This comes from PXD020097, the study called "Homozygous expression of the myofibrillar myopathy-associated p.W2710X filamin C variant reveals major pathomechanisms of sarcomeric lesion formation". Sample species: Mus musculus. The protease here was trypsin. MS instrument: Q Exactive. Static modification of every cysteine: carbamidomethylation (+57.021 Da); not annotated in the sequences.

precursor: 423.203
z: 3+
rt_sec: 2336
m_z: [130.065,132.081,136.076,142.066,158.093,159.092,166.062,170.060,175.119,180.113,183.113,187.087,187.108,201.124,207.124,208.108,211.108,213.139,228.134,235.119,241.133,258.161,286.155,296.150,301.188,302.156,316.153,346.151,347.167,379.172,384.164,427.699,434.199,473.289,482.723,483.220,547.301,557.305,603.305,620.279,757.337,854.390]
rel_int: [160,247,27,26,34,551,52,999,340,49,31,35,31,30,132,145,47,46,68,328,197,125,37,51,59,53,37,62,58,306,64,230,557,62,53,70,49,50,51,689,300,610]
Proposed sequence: WVQPHWSGDR
Est. probability: 99%
Modified residues: none; Molecular formula: C58H78N18O15; Calculated monoisotopic mass: 1266.5894 Da; Bond coverage: 7 of 9; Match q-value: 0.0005; Protein match: Myomesin-1 (Myom1, Q62234); Organism: Mus musculus; Precursor neutral mass: 1266.587 Da; Order not shown by the fragments: W1-V2, G8-D9
Ion assignments: y1-NH3 (158.093); immonium W (159.092); y1 (175.119); internal-PH-CO (207.124); internal-VQ (228.134); internal-PH (235.119); a2 (258.161); b2 (286.155); b5-NH3^2 (316.153); y3 (347.167); y6^2 (379.172); y7^2 (427.699); y4 (434.199); y8-H2O^2 (482.723); y5 (620.279); y6 (757.337); y7 (854.390)